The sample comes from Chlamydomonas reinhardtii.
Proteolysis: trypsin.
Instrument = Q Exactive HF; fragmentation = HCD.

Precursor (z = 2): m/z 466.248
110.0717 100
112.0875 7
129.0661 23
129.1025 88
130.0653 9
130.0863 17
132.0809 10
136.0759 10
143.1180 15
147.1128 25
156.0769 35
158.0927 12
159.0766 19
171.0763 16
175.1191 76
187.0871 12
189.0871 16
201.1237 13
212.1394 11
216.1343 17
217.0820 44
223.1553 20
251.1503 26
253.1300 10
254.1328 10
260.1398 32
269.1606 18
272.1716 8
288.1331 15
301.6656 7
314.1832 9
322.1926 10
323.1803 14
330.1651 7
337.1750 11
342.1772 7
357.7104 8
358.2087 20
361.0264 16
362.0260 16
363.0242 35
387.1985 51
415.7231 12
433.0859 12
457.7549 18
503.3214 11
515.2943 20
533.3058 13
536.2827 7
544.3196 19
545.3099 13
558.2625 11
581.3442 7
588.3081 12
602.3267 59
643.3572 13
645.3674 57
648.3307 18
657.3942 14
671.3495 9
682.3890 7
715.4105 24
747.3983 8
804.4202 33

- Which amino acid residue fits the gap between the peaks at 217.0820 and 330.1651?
  The difference is 113.0831, which corresponds to leucine or isoleucine (L/I), residue mass 113.0841.

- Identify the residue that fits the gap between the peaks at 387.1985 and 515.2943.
  Here the gap is 128.0958, a match for lysine (K) with its residue mass of 128.0950.

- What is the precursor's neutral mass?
  930.481 Da = 2 × (m/z − 1.00728).

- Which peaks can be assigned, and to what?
  y1 175.1191; y5 602.3267; y3 387.1985; b2 217.0820; y6 715.4105; y4 515.2943; y6++ 358.2087; a2 189.0871; y1-NH3 158.0927; y7++ 415.7231; y5++ 301.6656; b3 330.1651; imm(R-NH3) 112.0875

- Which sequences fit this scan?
  TDLSKPDR
Match probability: 0.99
Alternatives: none close